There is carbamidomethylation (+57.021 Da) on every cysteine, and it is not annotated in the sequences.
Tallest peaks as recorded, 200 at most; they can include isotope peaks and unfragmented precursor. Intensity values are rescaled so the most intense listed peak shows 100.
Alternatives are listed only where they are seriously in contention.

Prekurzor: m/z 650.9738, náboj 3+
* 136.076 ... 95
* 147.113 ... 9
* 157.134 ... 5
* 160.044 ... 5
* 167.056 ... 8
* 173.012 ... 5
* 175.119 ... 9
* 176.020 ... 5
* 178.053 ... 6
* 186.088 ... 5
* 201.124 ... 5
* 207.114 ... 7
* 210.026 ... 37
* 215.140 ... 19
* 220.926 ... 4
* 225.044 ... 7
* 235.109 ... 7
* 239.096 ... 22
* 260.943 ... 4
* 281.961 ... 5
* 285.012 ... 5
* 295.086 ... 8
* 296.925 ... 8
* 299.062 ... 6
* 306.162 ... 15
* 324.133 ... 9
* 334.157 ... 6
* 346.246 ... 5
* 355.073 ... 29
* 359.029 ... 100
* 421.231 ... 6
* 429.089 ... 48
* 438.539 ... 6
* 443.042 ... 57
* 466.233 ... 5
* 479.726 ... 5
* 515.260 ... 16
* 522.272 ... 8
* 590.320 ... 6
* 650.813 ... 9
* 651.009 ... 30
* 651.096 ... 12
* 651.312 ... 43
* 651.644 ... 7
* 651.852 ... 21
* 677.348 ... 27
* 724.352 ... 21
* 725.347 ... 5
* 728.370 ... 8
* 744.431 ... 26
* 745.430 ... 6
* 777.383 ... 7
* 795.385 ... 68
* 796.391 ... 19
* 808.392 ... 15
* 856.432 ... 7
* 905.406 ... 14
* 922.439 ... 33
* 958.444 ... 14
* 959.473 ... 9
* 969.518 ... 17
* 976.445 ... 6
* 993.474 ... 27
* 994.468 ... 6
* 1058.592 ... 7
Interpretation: EGHVVMAAYANMSDEAKK (very strong)
Molecular formula: C82H131N23O28S2
Bond coverage: 11 of 17
Identified fragments: 147.113 is y1 | 346.246 is y3 | 590.320 is y5 | 677.348 is y6 | 808.392 is y7 | 922.439 is y8 | 993.474 is y9 | 324.133 is b3 | 522.272 is b5 | 724.352 is b7 | 795.385 is b8 | 958.444 is b9 | 479.726 is b9^2 | 905.406 is y8-NH3 | 976.445 is y9-NH3 | 777.383 is b8-H2O | 186.088 is int. AN | 207.114 is int. AY-CO | 235.109 is int. AY | 136.076 is imm. Y | 796.391 is b8+i

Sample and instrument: Protease for the digest: trypsin. The measurements were made on Q Exactive.